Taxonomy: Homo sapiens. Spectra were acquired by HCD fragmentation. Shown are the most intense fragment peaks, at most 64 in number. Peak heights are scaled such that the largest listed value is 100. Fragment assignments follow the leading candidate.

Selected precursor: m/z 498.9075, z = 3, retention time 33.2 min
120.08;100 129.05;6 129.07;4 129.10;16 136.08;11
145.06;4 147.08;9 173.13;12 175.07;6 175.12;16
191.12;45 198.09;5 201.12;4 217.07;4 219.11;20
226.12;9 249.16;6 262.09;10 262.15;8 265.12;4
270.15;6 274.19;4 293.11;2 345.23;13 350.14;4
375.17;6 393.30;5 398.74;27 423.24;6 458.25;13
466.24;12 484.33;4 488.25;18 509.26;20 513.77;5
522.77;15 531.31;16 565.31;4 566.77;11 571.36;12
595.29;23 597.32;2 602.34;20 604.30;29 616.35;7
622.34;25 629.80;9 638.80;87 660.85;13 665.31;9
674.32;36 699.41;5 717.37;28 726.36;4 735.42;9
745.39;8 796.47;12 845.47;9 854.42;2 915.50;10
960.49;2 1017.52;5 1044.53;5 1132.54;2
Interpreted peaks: 175.12: y1, 274.19: y2, 345.23: y3, 531.31: y4, 602.34: y5, 717.37: y6, 845.47: y7, 423.24: y7(2+), 960.49: y8, 1017.52: y9, 509.26: y9(2+), 1132.54: y10, 566.77: y10(2+), 595.29: y11(2+), 638.80: y12(2+), 674.32: y13(2+), 219.11: b2, 629.80: y12-H2O(2+), 665.31: y13-H2O(2+), 191.12: a2, 145.06: int. SG, 120.08: immonium F
Sequence: FASGDGDKDAWAVR [99%]
Modifications: none | Mass error: +7.2 ppm | Explained intensity: 56% | From protein: Aspartate aminotransferase, mitochondrial (GOT2, P00505) | Organism: Homo sapiens | Order not shown by the fragments: none